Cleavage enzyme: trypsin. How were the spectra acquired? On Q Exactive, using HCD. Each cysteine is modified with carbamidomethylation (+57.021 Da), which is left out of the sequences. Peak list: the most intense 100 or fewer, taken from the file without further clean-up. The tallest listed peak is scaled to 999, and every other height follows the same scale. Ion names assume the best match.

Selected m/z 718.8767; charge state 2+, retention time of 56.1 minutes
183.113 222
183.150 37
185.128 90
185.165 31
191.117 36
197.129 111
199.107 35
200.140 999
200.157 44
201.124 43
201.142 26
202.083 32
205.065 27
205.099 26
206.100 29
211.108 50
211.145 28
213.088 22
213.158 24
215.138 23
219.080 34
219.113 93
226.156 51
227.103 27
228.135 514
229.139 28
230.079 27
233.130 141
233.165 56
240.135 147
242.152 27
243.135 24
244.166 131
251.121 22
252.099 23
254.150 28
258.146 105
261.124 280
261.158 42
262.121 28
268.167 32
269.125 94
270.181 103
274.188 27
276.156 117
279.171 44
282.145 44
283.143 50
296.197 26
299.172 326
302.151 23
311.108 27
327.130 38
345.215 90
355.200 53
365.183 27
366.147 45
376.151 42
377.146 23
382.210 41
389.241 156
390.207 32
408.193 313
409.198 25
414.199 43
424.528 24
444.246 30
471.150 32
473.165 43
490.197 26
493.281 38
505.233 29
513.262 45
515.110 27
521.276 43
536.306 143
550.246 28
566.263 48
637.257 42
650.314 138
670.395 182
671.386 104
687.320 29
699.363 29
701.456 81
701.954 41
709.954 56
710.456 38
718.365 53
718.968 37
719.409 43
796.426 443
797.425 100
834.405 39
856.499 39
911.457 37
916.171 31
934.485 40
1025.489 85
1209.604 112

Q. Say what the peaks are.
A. 276.156 -> y2 +EK | 389.241 -> y3 +I | 536.306 -> y4 +F | 699.363 -> y5 +Y | 796.426 -> y6 +P | 911.457 -> y7 +D | 1025.489 -> y8 +N | 1209.604 -> y10 +AL | 228.135 -> b2 +NI | 299.172 -> b3 +A | 258.146 -> y2-H2O | 390.207 -> y6-NH3^2 | 211.108 -> b2-NH3 | 282.145 -> b3-NH3 | 200.140 -> a2 | 185.128 -> int IA | 202.083 -> int ND-CO | 213.088 -> int DP | 215.138 -> int IE-CO | 230.079 -> int ND | 233.130 -> int PY-CO | 233.165 -> int FI-CO | 243.135 -> int IE | 261.124 -> int PY | 261.158 -> int FI | 327.130 -> int NDP | 376.151 -> int DPY | 408.193 -> int PYF | 414.199 -> int ALND | 490.197 -> int NDPY | 521.276 -> int PYFI | 201.142 -> a2 isotope | 229.139 -> b2 isotope | 409.198 -> int PYF isotope | 797.425 -> y6 isotope

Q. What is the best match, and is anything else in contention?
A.
#1 NIALNDPYFIEK 0.99